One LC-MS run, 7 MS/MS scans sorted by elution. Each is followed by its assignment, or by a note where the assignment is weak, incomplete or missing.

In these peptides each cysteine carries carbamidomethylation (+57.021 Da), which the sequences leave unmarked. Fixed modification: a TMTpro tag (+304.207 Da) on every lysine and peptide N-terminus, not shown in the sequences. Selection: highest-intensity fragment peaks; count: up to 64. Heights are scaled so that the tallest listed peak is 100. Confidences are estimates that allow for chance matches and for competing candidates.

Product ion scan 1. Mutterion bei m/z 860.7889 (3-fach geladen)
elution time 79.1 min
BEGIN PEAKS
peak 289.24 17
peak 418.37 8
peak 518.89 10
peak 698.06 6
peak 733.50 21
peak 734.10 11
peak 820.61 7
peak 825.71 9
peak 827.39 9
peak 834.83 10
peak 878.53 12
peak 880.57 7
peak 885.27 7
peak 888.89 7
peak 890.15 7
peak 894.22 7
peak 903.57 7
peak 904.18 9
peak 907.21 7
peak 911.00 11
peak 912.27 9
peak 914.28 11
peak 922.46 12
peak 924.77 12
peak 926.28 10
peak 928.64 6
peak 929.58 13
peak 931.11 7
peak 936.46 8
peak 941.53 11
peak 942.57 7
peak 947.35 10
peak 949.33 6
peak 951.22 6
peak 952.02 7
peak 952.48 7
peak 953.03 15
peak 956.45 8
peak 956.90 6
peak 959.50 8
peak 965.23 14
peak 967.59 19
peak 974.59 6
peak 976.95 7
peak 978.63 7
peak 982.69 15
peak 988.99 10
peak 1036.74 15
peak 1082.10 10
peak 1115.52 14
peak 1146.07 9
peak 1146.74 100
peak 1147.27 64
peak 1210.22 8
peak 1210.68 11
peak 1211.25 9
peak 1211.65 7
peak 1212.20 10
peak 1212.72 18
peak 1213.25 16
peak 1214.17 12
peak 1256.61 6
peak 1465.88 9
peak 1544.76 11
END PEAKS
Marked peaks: 289.24 y2+ +NR; 1115.52 y9+; 1544.76 y13+; 988.99 y14++ +K; 1082.10 y16++ +SV; 418.37 b1+ +I; 1036.74 b4+ +SVK; 518.89 b4++; 698.06 b7++ +PTC; 1465.88 b8+ +A; 733.50 b8++; 903.57 b11++ +PGW; 967.59 b12++ +Q; 1146.74 b15++ +GWN[+0.9840]
First choice: ISVKPTCAPGWQGWN[+0.9840]NR
Certainty: 95%
Could also be: -
Modifications: deamidation on N15; Bond coverage: 8 of 16; Observed mass: 2579.345 Da; Stretches of unproven order: S2-V3, P5-C7, P9-W11, G13-N15, N16-R17

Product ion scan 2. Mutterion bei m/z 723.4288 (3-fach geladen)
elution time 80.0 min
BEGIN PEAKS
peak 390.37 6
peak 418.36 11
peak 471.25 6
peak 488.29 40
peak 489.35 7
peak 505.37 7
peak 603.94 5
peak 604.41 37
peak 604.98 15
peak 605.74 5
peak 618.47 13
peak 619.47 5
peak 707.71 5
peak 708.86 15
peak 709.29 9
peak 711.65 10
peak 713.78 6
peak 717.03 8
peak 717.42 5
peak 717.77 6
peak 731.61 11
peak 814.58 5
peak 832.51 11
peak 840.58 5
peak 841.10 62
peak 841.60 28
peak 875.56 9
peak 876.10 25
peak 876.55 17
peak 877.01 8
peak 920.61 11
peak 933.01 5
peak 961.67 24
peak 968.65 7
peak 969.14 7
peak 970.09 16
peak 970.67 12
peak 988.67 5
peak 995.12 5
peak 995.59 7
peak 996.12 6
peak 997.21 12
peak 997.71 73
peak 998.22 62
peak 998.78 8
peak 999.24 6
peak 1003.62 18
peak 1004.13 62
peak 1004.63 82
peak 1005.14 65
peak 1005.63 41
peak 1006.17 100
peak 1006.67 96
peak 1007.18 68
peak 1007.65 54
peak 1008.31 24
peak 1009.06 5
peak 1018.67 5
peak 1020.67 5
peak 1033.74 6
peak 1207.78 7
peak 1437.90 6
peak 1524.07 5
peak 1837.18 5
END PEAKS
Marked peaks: 488.29 y4+; 920.61 y5+ +K; 1033.74 y6+ +L; 1207.78 y8+ +SS; 604.41 y8++; 1437.90 y10+ +TE; 876.10 y13++ +SLL; 418.36 b1+ +I; 505.37 b2+ +S; 618.47 b3+ +L; 731.61 b4+ +L; 961.67 b6+ +TE; 841.10 b10++; 997.71 b13++ +PTD; 471.25 y4-NH3+; 814.58 b5-H2O+; 988.67 b13-H2O++; 390.37 a1+; 832.51 b5+ or y12++; 717.77 precursor-H2O+++; 489.35 y4+ iso1; 619.47 b3+ iso1
First choice: ISLLTESSLKPTDR
Certainty: 99%
Could also be: -
Modifications: only the fixed ones; Bond coverage: 9 of 13; Observed mass: 2167.265 Da; Stretches of unproven order: T5-E6, P11-D13

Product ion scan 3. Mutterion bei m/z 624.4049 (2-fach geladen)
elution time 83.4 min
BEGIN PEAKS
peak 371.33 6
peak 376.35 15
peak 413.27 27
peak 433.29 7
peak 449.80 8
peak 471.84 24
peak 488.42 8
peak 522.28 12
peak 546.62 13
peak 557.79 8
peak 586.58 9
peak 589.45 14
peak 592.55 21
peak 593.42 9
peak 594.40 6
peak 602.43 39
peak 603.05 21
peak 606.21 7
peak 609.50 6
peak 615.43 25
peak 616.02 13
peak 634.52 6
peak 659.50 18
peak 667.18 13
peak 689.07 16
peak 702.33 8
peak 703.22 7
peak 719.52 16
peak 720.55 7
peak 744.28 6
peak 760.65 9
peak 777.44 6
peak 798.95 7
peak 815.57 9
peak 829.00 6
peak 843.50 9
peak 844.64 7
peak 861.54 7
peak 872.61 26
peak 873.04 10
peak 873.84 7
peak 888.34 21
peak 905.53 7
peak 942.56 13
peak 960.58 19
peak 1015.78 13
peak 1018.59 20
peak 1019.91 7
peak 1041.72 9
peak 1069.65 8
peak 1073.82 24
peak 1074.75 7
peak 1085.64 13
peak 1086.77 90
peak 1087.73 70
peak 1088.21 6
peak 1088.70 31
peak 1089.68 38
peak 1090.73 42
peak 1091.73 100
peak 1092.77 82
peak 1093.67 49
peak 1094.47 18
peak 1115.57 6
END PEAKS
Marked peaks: 488.42 y4+; 589.45 y5+ +T; 815.57 y7+ +IL; 872.61 y8+ +G; 376.35 b1+ +A; 433.29 b2+ +G; 659.50 b4+ +IL; 760.65 b5+ +T; 861.54 b6+ +T; 960.58 b7+ +V; 1073.82 b8+ +L; 843.50 b6-H2O+; 942.56 b7-H2O+; 615.43 precursor-H2O++; 1074.75 b8+ iso1
First choice: AGILTTVLR
Certainty: 99%
Could also be: -
Modifications: only the fixed ones; Bond coverage: 7 of 8; Observed mass: 1246.795 Da; Stretches of unproven order: none

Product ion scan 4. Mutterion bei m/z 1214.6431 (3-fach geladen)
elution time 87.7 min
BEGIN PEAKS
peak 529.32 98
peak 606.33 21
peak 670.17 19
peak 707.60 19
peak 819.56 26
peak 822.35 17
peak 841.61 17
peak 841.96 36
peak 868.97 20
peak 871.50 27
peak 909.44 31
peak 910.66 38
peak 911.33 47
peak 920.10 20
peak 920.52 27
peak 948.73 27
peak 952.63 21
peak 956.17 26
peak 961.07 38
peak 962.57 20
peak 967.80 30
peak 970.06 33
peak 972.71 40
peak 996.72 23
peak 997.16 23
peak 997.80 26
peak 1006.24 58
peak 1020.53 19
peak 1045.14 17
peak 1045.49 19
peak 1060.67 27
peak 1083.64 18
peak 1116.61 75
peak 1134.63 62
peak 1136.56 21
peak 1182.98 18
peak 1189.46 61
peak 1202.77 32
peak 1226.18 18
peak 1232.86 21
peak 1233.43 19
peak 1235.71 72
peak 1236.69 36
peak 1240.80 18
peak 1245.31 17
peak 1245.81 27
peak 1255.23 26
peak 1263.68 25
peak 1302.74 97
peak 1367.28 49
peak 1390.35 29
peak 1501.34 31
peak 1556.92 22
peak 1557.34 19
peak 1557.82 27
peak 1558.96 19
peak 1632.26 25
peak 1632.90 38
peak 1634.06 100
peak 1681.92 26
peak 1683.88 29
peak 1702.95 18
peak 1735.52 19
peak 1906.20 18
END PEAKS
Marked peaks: 529.32 y5+; 909.44 y9+; 1134.63 y11+ +PQ; 1235.71 y12+ +T; 1702.95 y16+; 1136.56 b4+; 819.56 b8++; 970.06 b11++ +VTT; 1302.74 b17++; 1556.92 b22++; 1634.06 b24++ +PG; 1020.53 y10-NH3+; 1045.14 b13-H2O++; 1245.31 b16-H2O++; 868.97 b9++ or b17+++; 1236.69 y12+ iso1
First choice: HKDFCNNLVTTAPLWTPQPPADPGSLR via the M+1 peak
Certainty: 25%
Could also be: HKDFCN[+0.9840]NLVTTAPLWTPQPPADPGSLR, 20%; HKDFCNN[+0.9840]LVTTAPLWTPQPPADPGSLR, 15%; something else, 40%
Observed mass: 3640.907 Da (M+1 peak)

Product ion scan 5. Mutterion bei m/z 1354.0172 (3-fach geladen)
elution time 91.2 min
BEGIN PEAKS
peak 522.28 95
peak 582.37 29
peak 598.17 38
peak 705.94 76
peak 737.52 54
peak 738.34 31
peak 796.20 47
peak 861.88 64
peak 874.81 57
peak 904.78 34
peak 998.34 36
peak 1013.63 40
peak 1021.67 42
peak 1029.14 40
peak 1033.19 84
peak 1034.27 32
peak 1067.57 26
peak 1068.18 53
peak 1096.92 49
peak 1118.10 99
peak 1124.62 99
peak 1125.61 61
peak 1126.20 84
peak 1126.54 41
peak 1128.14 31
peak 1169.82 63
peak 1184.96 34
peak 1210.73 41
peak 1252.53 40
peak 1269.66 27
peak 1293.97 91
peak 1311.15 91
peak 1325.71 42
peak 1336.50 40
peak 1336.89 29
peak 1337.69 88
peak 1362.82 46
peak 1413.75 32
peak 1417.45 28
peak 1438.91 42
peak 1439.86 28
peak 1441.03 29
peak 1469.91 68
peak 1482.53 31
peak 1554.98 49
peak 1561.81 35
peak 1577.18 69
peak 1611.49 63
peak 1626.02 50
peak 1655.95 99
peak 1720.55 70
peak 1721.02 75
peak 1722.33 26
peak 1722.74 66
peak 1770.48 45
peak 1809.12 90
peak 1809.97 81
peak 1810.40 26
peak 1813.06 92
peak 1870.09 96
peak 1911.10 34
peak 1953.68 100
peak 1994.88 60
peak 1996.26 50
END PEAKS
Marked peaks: 522.28 y2+ +AK; 1337.69 y10+; 1626.02 y12+ +CQ; 1722.74 y13+ +P; 998.34 y16++ +SVS; 1096.92 y18++ +PV; 737.52 b1+ +K; 1325.71 b5+; 1438.91 b6+ +I; 1033.19 b12++; 1126.20 b14++ +SV; 1169.82 b15++ +S; 1655.95 b24++; 1720.55 b25++ +Q[+0.9840]; 1067.57 b13-H2O++; 1441.03 y24-H2O++ or y24-NH3++; 738.34 b1+ iso1; 1439.86 b6+ iso1
First choice: KYDFYINVCGPVSVSPCQPDSGACQ[+0.9840]VAK
Certainty: 40%
Could also be: KYDFYINVCGPVSVSPCQ[+0.9840]PDSGACQVAK, 40%; something else, 20%
Observed mass: 4059.030 Da

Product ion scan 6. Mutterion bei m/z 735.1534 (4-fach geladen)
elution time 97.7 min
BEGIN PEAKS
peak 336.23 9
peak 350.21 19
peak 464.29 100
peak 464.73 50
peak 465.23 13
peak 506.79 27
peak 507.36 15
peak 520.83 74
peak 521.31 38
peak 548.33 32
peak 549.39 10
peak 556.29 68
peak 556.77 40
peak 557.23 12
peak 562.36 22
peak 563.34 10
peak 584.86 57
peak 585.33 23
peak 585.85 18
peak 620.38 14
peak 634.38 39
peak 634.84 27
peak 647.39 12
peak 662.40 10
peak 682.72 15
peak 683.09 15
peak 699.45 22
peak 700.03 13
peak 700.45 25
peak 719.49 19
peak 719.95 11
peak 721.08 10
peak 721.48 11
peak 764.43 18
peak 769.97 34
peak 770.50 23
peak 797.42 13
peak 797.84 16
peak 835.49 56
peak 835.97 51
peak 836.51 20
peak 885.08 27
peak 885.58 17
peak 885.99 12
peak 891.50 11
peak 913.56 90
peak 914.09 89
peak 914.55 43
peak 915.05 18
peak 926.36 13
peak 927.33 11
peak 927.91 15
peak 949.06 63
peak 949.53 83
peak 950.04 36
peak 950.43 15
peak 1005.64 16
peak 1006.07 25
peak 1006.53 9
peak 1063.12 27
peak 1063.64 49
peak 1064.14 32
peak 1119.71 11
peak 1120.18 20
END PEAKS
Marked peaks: 548.33 y4+; 647.39 y5+ +V; 891.50 y7+ +DE; 662.40 y8++ +K; 719.49 y9++ +N; 769.97 y10++ +T; 835.49 y11++ +M; 885.08 y12++ +V; 913.56 y13++ +G; 949.06 y14++ +A; 1005.64 y15++ +I; 1063.12 y16++ +D; 1119.71 y17++ +L; 562.36 b2+ +WA; 699.45 b3+ +H; 350.21 b3++; 464.29 b5++ +LD; 520.83 b6++ +I; 556.29 b7++ +A; 584.86 b8++ +G; 634.38 b9++ +V; 700.03 b10++ +M; 549.39 y4+ iso1; 563.34 b2+ iso1
First choice: WAHLDIAGVMTNKDEVPYLR via the M+1 peak
Certainty: 85%
Could also be: something else, 15%
Modifications: only the fixed ones; Bond coverage: 14 of 19; Observed mass: 2936.584 Da (M+1 peak); Stretches of unproven order: W1-A2, D14-E15, P17-R20

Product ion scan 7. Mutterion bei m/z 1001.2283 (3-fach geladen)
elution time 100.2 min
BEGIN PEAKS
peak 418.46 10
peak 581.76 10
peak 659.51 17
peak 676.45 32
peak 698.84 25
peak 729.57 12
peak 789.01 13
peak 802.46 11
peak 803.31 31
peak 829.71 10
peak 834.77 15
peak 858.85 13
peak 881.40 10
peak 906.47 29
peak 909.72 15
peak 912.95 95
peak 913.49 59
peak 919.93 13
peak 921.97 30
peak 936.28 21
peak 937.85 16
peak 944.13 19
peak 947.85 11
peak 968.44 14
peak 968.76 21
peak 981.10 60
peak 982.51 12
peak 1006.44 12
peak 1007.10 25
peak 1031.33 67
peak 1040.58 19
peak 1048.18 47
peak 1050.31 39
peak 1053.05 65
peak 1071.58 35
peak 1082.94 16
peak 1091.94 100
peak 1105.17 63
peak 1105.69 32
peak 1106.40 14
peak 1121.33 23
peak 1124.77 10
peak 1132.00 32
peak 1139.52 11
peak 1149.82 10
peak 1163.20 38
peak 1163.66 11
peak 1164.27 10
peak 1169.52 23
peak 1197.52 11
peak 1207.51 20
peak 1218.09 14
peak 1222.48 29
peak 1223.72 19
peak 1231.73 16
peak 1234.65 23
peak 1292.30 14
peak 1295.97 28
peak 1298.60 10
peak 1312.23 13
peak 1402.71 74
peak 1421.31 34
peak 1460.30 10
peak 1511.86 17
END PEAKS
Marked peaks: 676.45 y3+ +PQK; 1040.58 y7+; 1139.52 y8+ +V; 698.84 y11++ +GVT; 1292.30 y21++; 418.46 b1+ +L; 1402.71 b9+; 803.31 b11++ +TT; 981.10 b15++; 1163.20 b19++; 881.40 b13++ or b5-NH3+
First choice: LGYYPYIDLTTGVTVHGGIPQK via the M+1 peak
Certainty: 70%
Could also be: something else, 30%
Observed mass: 3000.663 Da (M+1 peak)

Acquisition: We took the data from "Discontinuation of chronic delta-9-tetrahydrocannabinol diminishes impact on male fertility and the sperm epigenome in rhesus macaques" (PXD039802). Sample source (organism): Macaca mulatta. Seminal fluid proteins digested on S-Trap micro with trypsin, labelled with TMTpro 18-plex in two plexes with pooled references; 2D reversed-phase fractionation (20 fractions), 140-min LC, Orbitrap Fusion SPS-MS3. The sample: run type: fraction series; material: seminal fluid; mixed conditions: pre-THC, moderate THC, heavy THC and post-discontinuation samples plus pooled reference. Protein cleavage by trypsin. Acquisition instrument: Orbitrap Fusion. The fragment scans are low resolution (about ±0.5 m/z).